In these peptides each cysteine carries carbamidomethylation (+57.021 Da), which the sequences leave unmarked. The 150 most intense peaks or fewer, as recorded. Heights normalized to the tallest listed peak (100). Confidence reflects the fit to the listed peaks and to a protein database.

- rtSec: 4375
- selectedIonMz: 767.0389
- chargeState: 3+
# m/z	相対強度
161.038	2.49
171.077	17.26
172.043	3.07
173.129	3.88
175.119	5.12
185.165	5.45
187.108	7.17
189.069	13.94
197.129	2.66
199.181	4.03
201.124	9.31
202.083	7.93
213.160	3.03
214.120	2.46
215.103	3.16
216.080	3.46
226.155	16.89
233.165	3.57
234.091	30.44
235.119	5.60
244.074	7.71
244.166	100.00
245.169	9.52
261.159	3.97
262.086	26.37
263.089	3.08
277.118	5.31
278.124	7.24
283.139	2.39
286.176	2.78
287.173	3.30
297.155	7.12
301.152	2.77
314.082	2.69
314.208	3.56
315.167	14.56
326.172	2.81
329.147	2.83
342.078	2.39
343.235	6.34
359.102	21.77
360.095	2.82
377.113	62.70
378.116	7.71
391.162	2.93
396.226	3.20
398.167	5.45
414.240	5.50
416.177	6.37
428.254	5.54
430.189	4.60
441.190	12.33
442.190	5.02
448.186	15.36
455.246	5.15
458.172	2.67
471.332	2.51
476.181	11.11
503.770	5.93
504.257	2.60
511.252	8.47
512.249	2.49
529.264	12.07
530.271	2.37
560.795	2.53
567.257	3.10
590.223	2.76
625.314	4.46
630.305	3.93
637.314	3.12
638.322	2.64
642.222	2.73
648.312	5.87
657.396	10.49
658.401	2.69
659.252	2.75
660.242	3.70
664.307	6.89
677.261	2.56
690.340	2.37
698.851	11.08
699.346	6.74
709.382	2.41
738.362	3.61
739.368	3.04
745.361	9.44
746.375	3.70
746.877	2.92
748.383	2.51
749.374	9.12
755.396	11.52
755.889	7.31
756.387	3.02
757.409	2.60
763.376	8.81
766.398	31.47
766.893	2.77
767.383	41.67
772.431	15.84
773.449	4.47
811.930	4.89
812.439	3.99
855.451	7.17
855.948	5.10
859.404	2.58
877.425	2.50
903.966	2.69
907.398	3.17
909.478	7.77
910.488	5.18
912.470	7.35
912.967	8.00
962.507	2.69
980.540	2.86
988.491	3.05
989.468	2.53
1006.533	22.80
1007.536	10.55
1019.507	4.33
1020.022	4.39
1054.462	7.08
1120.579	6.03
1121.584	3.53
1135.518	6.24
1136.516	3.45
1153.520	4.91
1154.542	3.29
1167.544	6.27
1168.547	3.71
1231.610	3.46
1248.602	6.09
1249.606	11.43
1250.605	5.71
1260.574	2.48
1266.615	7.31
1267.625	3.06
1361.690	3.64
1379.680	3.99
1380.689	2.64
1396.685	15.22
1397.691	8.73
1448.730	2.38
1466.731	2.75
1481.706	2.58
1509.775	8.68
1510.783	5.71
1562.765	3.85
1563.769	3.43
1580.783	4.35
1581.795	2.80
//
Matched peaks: 244.166 (y2), 377.113 (b3), 234.091 (a2), 262.086 (b2), 1006.533 (y9), 359.102 (b3-H2O), 226.155 (y2-H2O), 772.431 (y7), 448.186 (a4), 1396.685 (y12), 315.167 (int(NSI)), 755.396 (y13²⁺), 1249.606 (y11), 476.181 (b4), 698.851 (y12²⁺), 1007.536 (y9 M+1), 657.396 (y6), 245.169 (y2 M+1), 201.124 (int(SI)), 1397.691 (y12 M+1), 1509.775 (y13), 912.967 (y16²⁺ M+1), 202.083 (int(NS)), 909.478 (y8), 244.074 (b2-H2O), 378.116 (b3 M+1), 912.470 (y16²⁺), 187.108 (int(DV-CO)), 855.451 (y15²⁺), 297.155 (int(NSI-H2O)), 664.307 (int(PHS(fo)GEK)), 416.177 (int(DVNS)), 343.235 (y3), 1120.579 (y10), 503.770 (y9²⁺), 1510.783 (y13 M+1), 1250.605 (y11 M+1), 235.119 (int(PH)), 428.254 (int(NSII)), 277.118 (int(FE)), 910.488 (y8 M+1), 455.246 (y8²⁺), 855.948 (y15²⁺ M+1), 811.930 (y14²⁺), 625.314 (y11²⁺), 1019.507 (y18²⁺), 261.159 (int(IF)), 173.129 (int(SI-CO)), 746.375 (y13-H2O²⁺), 233.165 (int(IF-CO)), 314.208 (int(SII)), 1121.584 (y10 M+1), 1231.610 (y11-H2O), 215.103 (int(DV)), 263.089 (b2 M+1), 391.162 (int(FEN)), 746.877 (y13-H2O²⁺ M+1), 329.147 (int(DVN)), 301.152 (int(VNS)), 590.223 (b5), 659.252 (b6-H2O), 658.401 (y6 M+1), 903.966 (y16-NH3²⁺), 458.172 (b4-H2O), 197.129 (int(VP)), 677.261 (b6), 560.795 (y10²⁺), 471.332 (y4), 214.120 (int(VN)), 283.139 (int(VNS-H2O)), 690.340 (y12-NH3²⁺)
Leading candidate: CTDVNSIIFENPHS(fo)GEKVPK
Confidence: fair
Competing matches: CTDVNSIIFENPHSGEK(fo)VPK (speculative)
Observed mass: 2298.095 Da

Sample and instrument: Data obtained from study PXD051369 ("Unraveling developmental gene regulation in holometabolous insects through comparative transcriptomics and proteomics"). The analysed material came from Bombyx mori. Sample details: material: whole animal; time: egg, freshly laid (white); stage: egg. Proteins were proteolysed with trypsin. Tandem mass spectra were obtained on Orbitrap Exploris 480 by means of HCD fragmentation.